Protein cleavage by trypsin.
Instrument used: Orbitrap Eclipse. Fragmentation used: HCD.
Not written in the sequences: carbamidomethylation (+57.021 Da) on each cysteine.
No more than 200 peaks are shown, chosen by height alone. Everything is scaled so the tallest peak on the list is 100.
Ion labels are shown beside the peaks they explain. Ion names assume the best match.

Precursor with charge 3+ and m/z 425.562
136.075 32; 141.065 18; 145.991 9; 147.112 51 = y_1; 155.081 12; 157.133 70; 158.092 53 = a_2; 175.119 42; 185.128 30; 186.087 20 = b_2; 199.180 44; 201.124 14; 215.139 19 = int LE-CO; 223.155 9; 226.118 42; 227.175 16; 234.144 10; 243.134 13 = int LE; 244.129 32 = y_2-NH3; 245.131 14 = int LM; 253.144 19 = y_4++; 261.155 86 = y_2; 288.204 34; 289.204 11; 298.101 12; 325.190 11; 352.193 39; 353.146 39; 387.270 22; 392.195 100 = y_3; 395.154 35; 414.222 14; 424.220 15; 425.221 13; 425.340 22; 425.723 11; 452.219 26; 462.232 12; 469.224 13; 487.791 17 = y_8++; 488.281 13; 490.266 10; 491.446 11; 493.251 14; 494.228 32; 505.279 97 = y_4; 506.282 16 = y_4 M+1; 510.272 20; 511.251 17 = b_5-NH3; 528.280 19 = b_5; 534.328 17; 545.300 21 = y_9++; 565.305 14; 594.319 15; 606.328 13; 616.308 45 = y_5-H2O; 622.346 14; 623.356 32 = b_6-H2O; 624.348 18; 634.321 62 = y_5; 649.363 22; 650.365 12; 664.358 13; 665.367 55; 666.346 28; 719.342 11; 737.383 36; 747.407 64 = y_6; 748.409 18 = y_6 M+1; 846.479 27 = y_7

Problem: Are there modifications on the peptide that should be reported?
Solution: No, none to report.

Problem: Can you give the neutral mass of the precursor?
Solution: 1273.664 Da; that is (m/z − 1.00728) times 3.

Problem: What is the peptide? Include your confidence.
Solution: NADKVLELMNK, high